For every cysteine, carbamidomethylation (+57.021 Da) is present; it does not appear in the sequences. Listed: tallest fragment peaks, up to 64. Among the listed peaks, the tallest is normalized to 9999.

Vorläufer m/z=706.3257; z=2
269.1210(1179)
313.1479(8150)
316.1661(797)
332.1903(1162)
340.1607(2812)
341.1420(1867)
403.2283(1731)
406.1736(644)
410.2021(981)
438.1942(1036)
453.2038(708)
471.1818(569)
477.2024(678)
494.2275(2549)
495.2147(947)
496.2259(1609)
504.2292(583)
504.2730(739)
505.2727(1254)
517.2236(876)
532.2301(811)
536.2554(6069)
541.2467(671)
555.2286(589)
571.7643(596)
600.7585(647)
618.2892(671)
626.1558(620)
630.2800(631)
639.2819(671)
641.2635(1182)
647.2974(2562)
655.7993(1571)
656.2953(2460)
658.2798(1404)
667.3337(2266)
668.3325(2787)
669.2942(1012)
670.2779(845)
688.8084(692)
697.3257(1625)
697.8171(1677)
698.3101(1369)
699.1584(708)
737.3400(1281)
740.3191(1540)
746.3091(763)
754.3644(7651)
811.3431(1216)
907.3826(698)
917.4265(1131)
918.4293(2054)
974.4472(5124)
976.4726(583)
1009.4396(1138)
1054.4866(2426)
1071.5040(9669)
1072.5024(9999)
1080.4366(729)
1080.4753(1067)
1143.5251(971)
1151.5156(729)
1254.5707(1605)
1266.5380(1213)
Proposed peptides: {"TGQ(-17.03)APGYSYTAANK": "70%"}
Measured neutral mass: 1410.637 Da
Marked peaks:
- 313.1479: a4
- 332.1903: y3
- 341.1420: b4
- 403.2283: y4
- 410.2021: a5
- 438.1942: b5
- 471.1818: internal GYSY
- 477.2024: b6-H2O
- 495.2147: b6
- 504.2730: y5
- 536.2554: y10^2
- 571.7643: y11^2
- 618.2892: y12-H2O^2
- 630.2800: a7
- 647.2974: y13-NH3^2
- 655.7993: y13^2
- 656.2953: y13^2 13C
- 658.2798: b7
- 667.3337: y6
- 697.3257: prec-H2O^2
- 697.8171: prec-NH3^2
- 737.3400: y7-NH3
- 754.3644: y7
- 917.4265: y8
- 974.4472: y9
- 1054.4866: y10-NH3
- 1071.5040: y10
- 1072.5024: y10 13C
- 1080.4366: b11

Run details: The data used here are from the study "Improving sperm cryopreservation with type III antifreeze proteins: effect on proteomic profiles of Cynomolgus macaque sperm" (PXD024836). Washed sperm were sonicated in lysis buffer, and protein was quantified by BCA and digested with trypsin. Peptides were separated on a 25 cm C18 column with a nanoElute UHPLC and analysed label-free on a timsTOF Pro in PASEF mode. Experimental condition: organism: Macaca fascicularis; material: sperm. The digesting enzyme was trypsin. The mass spectrometer was timsTOF Pro.